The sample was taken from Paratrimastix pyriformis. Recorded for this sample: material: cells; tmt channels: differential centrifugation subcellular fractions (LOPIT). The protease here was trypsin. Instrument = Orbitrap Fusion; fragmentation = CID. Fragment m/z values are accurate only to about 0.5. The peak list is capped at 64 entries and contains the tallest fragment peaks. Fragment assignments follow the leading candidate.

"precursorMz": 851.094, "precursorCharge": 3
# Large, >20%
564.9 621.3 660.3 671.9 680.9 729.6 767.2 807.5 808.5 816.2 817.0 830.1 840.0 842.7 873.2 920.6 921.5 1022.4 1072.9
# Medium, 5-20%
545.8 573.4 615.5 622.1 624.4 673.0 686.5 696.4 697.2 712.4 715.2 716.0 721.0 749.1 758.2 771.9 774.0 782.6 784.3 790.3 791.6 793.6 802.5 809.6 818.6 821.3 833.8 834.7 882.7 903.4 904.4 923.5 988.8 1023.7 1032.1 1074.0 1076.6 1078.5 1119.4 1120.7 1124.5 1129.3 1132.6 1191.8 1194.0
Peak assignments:
  660.3 y6
  807.5 y7
  920.6 y8
  1191.8 y11
  782.6 y14^2
  715.2 b5
  1119.4 b9
  680.9 b11^2
  767.2 b13^2
  873.2 b15^2
  1032.1 b18^2
  1132.6 b20^2
  790.3 y7-NH3
  671.9 b11-H2O^2
  816.2 b14^2 or b6
  1076.6 y10 or y20^2
  808.5 y7 isotope
  921.5 y8 isotope
Sequences that fit: {"(+229.16)-AVEDATN(+0.98)GMQLDGVIFNGNSLR": "favoured, 70%"}
Precursor neutral mass: 2550.260 Da